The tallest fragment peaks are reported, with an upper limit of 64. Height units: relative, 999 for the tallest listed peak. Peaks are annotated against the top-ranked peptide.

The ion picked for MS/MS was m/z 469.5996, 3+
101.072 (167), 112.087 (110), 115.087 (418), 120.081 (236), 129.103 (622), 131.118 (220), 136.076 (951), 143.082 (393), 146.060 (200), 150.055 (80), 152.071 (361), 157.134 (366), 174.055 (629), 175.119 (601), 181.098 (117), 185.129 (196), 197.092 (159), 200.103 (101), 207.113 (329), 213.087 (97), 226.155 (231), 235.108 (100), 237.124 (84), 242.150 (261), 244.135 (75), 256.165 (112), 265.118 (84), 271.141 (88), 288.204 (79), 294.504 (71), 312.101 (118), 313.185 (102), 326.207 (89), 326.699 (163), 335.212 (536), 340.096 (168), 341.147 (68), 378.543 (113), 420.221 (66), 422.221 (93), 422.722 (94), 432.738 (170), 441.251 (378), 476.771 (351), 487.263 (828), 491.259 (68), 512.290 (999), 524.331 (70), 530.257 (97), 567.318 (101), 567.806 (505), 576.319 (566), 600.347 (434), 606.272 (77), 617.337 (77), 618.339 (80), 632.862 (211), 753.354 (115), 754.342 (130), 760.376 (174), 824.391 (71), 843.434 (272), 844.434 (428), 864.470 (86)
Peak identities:
mz,ion
175.119,y1 +R
335.212,y5++
441.251,y7++ +PD
476.771,y8++ +A
512.290,y9++ +A
576.319,y10++ +Q
632.862,y11++ +L
143.082,b2 +AA
256.165,b3 +L
524.331,y4-NH3
326.699,y5-NH3++
864.470,y7-NH3
432.738,y7-NH3++
567.318,y10-H2O++
567.806,y10-NH3++
115.087,a2
271.141,int. QAA
313.185,int. ALQ
341.147,int. PDQ
101.072,imm(Q)
112.087,imm(R-NH3)
Peptide matches:
* AALQAAPDQPLRR (firm)
Modified residues: none
Precursor error: -1.4 ppm
Share of listed intensity explained: 40%
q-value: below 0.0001
Protein: Octaprenyl diphosphate synthase (Pden_2031, A1B3M9)
Protein positions: 307-319
Organism: Paracoccus denitrificans

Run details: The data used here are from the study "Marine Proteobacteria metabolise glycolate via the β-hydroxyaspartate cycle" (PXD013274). The sample was obtained from Paracoccus denitrificans PD1222. Sample conditions: strain: PD1222; material: cells; time: mid-exponential phase; extract: SDS lysate, tryptic peptides (SP3). The peptides result from digestion with trypsin. Instrument: Q Exactive.